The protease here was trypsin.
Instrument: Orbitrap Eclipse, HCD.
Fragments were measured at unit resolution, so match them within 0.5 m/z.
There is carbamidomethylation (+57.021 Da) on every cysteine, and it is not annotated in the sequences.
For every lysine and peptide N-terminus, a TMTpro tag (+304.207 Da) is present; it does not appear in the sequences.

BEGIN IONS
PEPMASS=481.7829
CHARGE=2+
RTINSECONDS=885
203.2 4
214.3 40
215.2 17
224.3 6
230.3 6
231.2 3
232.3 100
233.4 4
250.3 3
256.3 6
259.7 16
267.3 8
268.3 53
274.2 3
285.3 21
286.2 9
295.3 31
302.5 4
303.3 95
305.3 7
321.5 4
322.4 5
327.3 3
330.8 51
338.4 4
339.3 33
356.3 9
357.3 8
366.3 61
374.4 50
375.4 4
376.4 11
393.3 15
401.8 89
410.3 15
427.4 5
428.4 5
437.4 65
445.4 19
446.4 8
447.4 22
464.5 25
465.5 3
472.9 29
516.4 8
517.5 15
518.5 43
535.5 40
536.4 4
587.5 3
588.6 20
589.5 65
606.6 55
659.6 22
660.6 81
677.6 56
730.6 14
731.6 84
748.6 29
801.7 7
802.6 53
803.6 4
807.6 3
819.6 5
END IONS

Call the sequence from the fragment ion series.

The 2+ precursor at m/z 481.7829 corresponds to a neutral mass of 961.551 Da.

y ions, from the C-terminus, starting at water plus a proton (19.018):
y? 232.3: +213.3 = a mass that would fit G + R, or N + V
y? 303.3: +71.0 = A
y? 374.4: +71.1 = A
y? 445.4: +71.0 = A
y? 516.4: +71.0 = A
y? 587.5: +71.1 = A
Final y -> MH+: 375.1 = A with the terminal +304.21

b ladder as read from the N-terminus, with a proton (1.007) as the base:
b1 376.4: +375.4 = A with the terminal +304.21
b2 447.4: +71.0 = A
b3 518.5: +71.1 = A
b4 589.5: +71.0 = A
b5 660.6: +71.1 = A
b6 731.6: +71.0 = A
b7 802.6: +71.0 = A
Remaining mass between the last b ion and MH+ - H2O: 141.9 = tentatively A + A

These singly charged ions give only part of the sequence: AAAAAAA[141.9].

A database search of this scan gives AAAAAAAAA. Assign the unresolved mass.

141.9 Da is AA, whose residues add up to 142.074.
Calculated mass 961.552 Da; observed 961.551 Da.

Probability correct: 99%
Peaks accounted for:
  214.3 y3-H2O+
  232.3 y3+
  303.3 y4+
  356.3 y5-H2O+
  374.4 y5+
  375.4 y5+ M+1
  376.4 b1+
  427.4 y6-H2O+
  445.4 y6+
  447.4 b2+
  472.9 parent-H2O++
  516.4 y7+
  518.5 b3+
  587.5 y8+
  589.5 b4+
  660.6 b5+
  731.6 b6+
  802.6 b7+
  803.6 b7+ M+1